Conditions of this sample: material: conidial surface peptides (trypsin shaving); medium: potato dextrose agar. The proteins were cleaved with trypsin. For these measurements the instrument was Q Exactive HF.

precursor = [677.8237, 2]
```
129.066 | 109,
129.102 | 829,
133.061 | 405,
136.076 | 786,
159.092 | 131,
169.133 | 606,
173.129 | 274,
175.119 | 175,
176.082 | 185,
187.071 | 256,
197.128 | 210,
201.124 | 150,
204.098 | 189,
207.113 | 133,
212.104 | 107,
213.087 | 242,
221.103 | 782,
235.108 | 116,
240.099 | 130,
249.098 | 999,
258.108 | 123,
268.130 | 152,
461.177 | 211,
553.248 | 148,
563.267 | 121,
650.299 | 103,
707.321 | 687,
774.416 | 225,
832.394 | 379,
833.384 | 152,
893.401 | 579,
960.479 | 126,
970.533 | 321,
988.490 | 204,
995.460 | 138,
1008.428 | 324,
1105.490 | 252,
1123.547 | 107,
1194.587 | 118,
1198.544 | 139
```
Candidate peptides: {"GVPTRYQGEYAN": "75%"}
Precursor neutral mass: 1353.633 Da
Annotated peaks:
129.102 → a2
133.061 → y1
136.076 → immonium Y
187.071 → y2-NH3
204.098 → y2
988.490 → b9
1198.544 → y10